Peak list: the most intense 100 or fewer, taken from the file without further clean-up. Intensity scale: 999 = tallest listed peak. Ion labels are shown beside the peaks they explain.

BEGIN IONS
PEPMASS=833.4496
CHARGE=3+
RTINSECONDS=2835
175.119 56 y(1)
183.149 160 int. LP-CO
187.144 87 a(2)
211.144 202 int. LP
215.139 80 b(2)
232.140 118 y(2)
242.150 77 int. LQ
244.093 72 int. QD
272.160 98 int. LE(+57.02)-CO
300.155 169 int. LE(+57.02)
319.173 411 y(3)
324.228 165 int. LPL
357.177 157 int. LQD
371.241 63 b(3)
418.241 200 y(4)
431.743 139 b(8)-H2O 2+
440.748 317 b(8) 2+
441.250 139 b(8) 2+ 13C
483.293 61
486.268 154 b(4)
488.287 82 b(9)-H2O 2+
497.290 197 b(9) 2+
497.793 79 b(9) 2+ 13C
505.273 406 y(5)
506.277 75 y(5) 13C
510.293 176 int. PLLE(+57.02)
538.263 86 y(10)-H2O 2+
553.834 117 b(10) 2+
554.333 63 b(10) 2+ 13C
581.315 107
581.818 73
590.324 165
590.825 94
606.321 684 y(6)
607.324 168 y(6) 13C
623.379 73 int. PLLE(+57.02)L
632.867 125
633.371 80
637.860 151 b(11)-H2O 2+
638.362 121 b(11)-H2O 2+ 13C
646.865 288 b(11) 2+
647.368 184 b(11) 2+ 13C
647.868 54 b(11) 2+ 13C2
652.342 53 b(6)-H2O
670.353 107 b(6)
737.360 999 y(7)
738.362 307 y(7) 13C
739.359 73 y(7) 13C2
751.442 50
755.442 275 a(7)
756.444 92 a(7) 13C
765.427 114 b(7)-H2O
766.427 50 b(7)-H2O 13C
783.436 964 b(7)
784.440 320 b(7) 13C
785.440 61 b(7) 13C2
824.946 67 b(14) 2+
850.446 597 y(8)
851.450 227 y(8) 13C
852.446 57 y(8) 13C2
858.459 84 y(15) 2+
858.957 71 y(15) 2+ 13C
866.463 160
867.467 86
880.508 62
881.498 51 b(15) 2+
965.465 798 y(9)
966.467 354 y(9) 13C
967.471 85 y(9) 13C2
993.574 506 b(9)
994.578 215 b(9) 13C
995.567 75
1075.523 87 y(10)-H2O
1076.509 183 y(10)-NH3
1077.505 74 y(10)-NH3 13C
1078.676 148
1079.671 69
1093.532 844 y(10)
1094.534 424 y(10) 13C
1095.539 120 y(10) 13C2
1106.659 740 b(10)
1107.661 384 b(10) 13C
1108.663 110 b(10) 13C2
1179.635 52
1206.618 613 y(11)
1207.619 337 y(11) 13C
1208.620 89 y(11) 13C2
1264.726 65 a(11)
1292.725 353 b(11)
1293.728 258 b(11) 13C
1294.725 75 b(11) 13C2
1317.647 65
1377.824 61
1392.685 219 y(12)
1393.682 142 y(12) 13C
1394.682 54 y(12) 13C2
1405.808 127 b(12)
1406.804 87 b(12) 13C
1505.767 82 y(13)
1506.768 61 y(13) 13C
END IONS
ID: TLRDPSLPLLE(+57.02)LQDIMTSVSGR
ID confidence: 0.90
Modified residues: carbamidomethylation on E11 | Molecular formula: C107H184N30O36S | Theoretical neutral mass: 2497.3210 Da | Error: +2.4 ppm | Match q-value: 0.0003 | Precursor neutral mass: 2497.327 Da

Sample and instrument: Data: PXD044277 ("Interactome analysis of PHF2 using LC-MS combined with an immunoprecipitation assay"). Organism: Homo sapiens. Sample conditions: strain: HepG2; material: cells; genotype: overexpression of Flag/SBP-tagged PHF2; extract: streptavidin affinity pull-down; treatment: bait: Flag/SBP-PHF2. Digestion protease: trypsin. MS/MS on Q Exactive, fragmentation by HCD.